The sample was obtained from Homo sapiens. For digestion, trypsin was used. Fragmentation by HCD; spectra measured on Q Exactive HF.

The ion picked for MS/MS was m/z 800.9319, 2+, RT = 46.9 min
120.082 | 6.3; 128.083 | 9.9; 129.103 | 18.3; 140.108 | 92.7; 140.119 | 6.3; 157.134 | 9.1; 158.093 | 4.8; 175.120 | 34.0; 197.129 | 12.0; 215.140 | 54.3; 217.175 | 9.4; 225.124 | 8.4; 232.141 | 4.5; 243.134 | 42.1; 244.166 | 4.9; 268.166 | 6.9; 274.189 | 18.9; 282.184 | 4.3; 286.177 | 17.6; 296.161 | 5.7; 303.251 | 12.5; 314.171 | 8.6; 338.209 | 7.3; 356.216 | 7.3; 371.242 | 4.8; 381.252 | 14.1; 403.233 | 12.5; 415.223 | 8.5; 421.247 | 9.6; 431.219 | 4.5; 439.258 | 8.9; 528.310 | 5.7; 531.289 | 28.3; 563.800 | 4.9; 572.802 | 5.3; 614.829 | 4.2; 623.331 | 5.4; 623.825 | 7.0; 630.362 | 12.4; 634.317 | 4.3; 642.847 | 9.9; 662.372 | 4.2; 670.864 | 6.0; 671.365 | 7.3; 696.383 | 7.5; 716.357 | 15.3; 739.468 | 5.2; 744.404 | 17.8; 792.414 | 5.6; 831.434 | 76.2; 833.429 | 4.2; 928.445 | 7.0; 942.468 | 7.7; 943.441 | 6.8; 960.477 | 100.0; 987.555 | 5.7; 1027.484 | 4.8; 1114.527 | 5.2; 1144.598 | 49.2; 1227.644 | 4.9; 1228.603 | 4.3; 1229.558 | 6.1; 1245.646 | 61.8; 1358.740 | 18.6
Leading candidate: EILTK[Propionyl]ESNVQEVR
Match probability: 90%
Chemical formula: C68H117N19O25
Monoisotopic mass: 1599.8468 Da
Matched intensity: 68%
Bond coverage: 11 of 12
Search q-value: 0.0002
Interpreted peaks: 158.093 is y1-NH3; 175.120 is y1; 215.140 is a2; 225.124 is b2-H2O; 243.134 is b2; 268.166 is int TK[Propionyl]-H2O; 274.189 is y2; 286.177 is int TK[Propionyl]; 296.161 is int K[Propionyl]E-H2O; 314.171 is int K[Propionyl]E; 338.209 is b3-H2O; 356.216 is b3; 403.233 is y3; 415.223 is int TK[Propionyl]E; 439.258 is b4-H2O; 531.289 is y4; 563.800 is y9-H2O²⁺; 572.802 is y9²⁺; 623.331 is y10²⁺; 630.362 is y5; 670.864 is y11-H2O²⁺; 671.365 is y11-NH3²⁺; 744.404 is y6; 792.414 is precursor-NH3²⁺; 831.434 is y7; 942.468 is y8-H2O; 943.441 is y8-NH3; 960.477 is y8; 1144.598 is y9; 1227.644 is y10-H2O; 1228.603 is y10-NH3; 1245.646 is y10; 1358.740 is y11